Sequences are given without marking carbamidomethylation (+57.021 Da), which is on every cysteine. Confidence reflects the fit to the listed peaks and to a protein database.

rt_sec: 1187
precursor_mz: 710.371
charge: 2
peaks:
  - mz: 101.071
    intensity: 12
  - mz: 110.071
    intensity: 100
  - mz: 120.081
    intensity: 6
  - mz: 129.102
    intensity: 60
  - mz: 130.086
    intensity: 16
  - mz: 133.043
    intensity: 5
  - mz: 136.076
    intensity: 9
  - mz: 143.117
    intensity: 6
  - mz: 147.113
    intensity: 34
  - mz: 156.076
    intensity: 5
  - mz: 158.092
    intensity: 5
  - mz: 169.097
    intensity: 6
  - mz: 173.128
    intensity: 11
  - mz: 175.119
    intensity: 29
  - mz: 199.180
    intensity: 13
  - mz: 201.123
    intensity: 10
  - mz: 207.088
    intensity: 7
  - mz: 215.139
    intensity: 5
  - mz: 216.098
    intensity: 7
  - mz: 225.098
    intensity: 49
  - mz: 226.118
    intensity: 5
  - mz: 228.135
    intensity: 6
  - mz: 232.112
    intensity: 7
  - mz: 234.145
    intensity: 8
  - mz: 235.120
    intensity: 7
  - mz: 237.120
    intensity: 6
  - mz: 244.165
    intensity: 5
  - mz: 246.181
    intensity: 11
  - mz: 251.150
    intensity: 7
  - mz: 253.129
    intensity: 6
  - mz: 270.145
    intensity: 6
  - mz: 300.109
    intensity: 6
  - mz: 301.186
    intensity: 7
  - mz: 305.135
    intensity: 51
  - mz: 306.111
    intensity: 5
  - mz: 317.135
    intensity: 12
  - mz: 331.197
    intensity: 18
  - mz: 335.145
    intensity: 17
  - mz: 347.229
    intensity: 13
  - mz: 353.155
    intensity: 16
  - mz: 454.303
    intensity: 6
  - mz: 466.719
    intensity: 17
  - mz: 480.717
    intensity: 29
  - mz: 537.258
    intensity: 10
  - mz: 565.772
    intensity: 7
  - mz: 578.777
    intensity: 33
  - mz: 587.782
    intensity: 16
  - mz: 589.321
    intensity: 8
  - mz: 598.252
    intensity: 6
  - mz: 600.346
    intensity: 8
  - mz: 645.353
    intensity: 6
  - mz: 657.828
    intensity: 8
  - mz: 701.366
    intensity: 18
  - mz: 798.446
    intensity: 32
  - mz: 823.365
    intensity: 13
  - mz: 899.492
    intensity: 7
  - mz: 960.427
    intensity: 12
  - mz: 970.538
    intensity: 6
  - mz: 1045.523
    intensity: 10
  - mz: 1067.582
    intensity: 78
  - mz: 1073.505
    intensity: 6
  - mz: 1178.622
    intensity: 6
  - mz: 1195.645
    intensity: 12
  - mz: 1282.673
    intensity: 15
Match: HSQPATPTPLQSR
Probability correct: 99%
Alternatives: -
Theoretical neutral mass: 1418.7266 Da
Intensity explained: 46%
Source protein: PDZ and LIM domain protein 7 (PDLIM7, Q9NR12)
Residues: 246-258
Taxon: Homo sapiens
Observed mass: 1418.727 Da
Residues whose order the peaks leave open: P7-T8, P9-S12
Explained peaks: 175.119 -> y1+, 600.346 -> y5+, 798.446 -> y7+, 899.492 -> y8+, 970.538 -> y9+, 1067.582 -> y10+, 1195.645 -> y11+, 1282.673 -> y12+, 225.098 -> b2+, 353.155 -> b3+, 158.092 -> y1-NH3+, 1178.622 -> y11-NH3+, 589.321 -> y11-H2O++, 207.088 -> b2-H2O+, 335.145 -> b3-H2O+, 701.366 -> precursor-H2O++, 169.097 -> PA internal, 216.098 -> SQ internal, 226.118 -> QP internal, 270.145 -> PAT internal, 101.071 -> imm Q, 110.071 -> imm H

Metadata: The sample originates from Homo sapiens. The sample: strain: UM-UC-3; material: cultured cells; genotype: HDAC5 overexpression (lentiviral); health: urothelial carcinoma; medium: DMEM GlutaMAX with 10% fetal calf serum. The protein sample was treated with trypsin for digestion. Acquisition details: instrument Q Exactive, fragmentation HCD.